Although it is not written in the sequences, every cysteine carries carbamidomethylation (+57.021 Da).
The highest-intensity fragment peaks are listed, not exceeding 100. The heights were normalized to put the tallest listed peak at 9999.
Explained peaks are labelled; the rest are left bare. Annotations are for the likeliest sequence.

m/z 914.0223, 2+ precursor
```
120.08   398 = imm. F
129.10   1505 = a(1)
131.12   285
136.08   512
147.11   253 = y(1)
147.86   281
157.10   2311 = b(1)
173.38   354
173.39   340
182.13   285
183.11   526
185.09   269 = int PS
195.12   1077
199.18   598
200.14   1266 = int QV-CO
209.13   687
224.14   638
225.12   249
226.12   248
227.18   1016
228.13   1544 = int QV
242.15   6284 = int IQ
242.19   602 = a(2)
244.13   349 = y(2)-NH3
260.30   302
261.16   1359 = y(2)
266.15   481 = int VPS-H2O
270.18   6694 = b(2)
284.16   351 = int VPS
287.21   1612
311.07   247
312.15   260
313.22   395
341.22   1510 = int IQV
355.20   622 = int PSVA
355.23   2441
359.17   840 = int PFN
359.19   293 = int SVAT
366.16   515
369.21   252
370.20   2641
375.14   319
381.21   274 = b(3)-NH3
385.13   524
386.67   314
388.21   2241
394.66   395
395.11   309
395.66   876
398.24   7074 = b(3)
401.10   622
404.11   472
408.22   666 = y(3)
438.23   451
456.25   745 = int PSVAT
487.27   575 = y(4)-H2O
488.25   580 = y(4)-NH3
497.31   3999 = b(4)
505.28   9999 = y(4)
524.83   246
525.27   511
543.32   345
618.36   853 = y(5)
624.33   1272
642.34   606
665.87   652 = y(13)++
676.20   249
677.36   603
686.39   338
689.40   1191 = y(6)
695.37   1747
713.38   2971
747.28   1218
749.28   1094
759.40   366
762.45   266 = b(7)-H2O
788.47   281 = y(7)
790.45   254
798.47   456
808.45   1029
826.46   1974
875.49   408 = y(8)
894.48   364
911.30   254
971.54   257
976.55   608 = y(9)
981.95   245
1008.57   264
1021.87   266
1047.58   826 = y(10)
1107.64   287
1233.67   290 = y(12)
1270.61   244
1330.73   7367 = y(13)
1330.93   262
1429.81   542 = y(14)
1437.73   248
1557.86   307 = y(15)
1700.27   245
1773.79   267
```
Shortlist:
1) (carb)-LIQVPSVATSVAIPFNK 0.90
Error: -0.1 ppm
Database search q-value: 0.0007
Observed mass: 1826.030 Da

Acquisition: The sample: organism: human gut microbiota; material: fecal microbes (stool). Cleaved with trypsin. Spectra from Orbitrap Fusion, fragmentation method HCD.